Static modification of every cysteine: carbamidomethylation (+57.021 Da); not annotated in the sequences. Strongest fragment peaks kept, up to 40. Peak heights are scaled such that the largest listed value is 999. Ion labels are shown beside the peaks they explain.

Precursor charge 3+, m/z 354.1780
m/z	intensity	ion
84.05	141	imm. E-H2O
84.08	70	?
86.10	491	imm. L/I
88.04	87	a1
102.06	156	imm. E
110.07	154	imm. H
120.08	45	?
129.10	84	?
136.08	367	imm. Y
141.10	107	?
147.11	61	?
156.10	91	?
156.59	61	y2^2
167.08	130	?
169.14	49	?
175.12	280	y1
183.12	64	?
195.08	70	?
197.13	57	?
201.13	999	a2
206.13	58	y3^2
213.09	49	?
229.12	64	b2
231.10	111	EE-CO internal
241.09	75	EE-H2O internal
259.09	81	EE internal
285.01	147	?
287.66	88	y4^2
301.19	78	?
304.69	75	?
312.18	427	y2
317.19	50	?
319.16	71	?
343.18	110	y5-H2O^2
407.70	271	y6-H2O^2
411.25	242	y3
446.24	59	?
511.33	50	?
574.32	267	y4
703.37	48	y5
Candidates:
- DIEEYVHR (confidence 0.98)
Mods: none | Elemental formula: C46H69N13O16 | Monoisotopic mass: 1059.4985 Da | Mass error: +12.8 ppm | Share of listed intensity explained: 76% | Backbone bonds with an ion: 6 of 7 | Measured neutral mass: 1059.512 Da | Peptide ends: one end was not made by the enzyme | Stretches of unproven order: D1-I2

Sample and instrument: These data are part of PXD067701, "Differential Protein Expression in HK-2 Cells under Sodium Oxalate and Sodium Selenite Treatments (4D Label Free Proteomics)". Source species: Homo sapiens. Recorded for this sample: strain: HK-2; material: cells. Digestion of the proteins employed trypsin. Spectra from Q Exactive, fragmentation method HCD.